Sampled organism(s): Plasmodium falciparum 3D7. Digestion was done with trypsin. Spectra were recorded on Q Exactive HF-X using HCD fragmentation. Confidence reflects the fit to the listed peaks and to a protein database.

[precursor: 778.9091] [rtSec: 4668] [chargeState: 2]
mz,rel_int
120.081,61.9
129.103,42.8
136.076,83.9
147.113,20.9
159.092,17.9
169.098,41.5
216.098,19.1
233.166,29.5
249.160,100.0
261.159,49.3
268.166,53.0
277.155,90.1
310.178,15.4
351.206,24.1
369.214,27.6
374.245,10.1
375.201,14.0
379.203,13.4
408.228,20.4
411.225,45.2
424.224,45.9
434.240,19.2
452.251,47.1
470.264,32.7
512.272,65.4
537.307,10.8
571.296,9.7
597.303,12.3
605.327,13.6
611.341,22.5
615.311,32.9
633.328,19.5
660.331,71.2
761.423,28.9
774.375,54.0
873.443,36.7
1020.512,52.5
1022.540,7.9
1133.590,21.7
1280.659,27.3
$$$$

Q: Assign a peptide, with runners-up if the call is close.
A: YIFLFVNPTSGGNK - 99%

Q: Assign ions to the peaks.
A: [(120.081, "immonium F"), (129.103, "y1-H2O"), (136.076, "immonium Y"), (147.113, "y1"), (249.160, "a2"), (261.159, "y2"), (277.155, "b2"), (374.245, "internal IFL"), (375.201, "y4"), (408.228, "internal FLF"), (424.224, "b3"), (537.307, "b4"), (660.331, "y7"), (774.375, "y8"), (873.443, "y9"), (1020.512, "y10"), (1133.590, "y11"), (1280.659, "y12")]

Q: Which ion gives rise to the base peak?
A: m/z 249.160 represents a2, namely the first 2 residues (YI), charge 1+, minus CO.

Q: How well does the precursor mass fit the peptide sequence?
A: Calculated m/z 778.9090 implies an error of +0.1 ppm.